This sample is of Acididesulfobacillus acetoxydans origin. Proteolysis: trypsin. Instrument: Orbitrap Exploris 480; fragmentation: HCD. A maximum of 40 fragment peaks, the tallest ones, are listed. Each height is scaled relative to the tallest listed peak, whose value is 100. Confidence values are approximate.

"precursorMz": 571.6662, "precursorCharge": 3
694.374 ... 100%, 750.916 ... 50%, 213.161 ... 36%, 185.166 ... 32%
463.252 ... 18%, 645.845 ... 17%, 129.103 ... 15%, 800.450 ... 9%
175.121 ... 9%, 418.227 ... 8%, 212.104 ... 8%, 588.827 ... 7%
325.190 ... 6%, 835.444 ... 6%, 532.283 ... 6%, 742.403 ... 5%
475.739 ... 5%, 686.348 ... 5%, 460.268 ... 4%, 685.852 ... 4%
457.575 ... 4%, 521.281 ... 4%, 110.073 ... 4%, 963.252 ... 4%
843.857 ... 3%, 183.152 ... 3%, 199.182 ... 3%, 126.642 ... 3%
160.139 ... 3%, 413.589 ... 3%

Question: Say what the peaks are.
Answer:
- 175.12: y1 +R
- 460.27: y3 +RE
- 835.44: y6 +VFE
- 418.23: y6^2
- 475.74: y7^2 +D
- 532.28: y8^2 +L
- 588.83: y9^2 +I
- 645.85: y10^2 +N
- 694.37: y11^2 +P
- 463.25: y11^3
- 750.92: y12^2 +L
- 800.45: y13^2 +V
- 213.16: b2 +LV
- 742.40: y12-NH3^2
- 185.17: a2
- 212.10: int(PN)
- 325.19: int(LPN)

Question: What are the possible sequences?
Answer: LVLPNILDVFERER, very high, 99%